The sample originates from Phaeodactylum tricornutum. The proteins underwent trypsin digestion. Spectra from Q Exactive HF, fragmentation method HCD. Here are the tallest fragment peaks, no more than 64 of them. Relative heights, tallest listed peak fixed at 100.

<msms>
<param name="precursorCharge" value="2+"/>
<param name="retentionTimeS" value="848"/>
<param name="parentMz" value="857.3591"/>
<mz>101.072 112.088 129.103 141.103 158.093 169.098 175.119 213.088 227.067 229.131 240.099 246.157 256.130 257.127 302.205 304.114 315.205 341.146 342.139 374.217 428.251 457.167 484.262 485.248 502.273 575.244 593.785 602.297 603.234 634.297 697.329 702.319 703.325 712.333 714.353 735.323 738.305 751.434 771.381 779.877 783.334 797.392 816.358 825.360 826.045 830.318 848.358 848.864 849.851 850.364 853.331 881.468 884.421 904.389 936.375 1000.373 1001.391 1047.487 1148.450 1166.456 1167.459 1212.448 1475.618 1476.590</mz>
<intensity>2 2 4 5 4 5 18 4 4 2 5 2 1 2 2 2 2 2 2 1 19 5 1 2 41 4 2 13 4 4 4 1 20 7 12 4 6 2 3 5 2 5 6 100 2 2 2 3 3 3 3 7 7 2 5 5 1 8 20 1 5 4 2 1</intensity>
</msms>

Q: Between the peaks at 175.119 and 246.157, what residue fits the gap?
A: The distance between the peaks is 71.038, which fits the residue mass of alanine (A), 71.037.

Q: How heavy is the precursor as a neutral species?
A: It comes to 1712.704 Da, via (m/z − 1.00728) × 2.

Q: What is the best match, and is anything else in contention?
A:
1) (ac)-SDSDRYSM(ox)PDQQAR (confidence 99%)

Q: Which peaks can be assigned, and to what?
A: 101.072 (Imm-Q), 112.088 (Imm-R-NH3), 158.093 (y(1)-NH3), 175.119 (y(1)), 227.067 (b(2)-H2O), 229.131 (y(2)-NH3), 246.157 (y(2)), 304.114 (a(3)), 341.146 (int PDQ), 374.217 (y(3)), 484.262 (y(4)-H2O), 485.248 (y(4)-NH3), 502.273 (y(4)), 575.244 (a(5)), 602.297 (y(10)-CH4SO^2), 603.234 (b(5)), 634.297 (y(10)^2), 697.329 (y(6)-NH3), 703.325 (y(12)-CH4SO^2), 714.353 (y(6)), 735.323 (y(12)^2), 797.392 (y(7)-CH4SO), 825.360 (p-CH4SO^2), 848.358 (p-H2O^2), 848.864 (p-H2O^2+i), 853.331 (b(7)), 884.421 (y(8)-CH4SO), 936.375 (b(8)-CH4SO), 1000.373 (b(8)), 1047.487 (y(9)-CH4SO), 1148.450 (b(10)-CH4SO), 1212.448 (b(10))

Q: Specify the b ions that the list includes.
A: b5, b7, b8 and b10.

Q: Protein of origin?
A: Uncharacterized protein (PTTT1_LOCUS43902, A0A8J9SF46), residues 2 to 15.

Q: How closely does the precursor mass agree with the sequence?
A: Theoretical m/z 857.3603; mass error -1.4 ppm.

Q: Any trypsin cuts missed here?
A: Yes, 1; the enzyme did not cut after R5.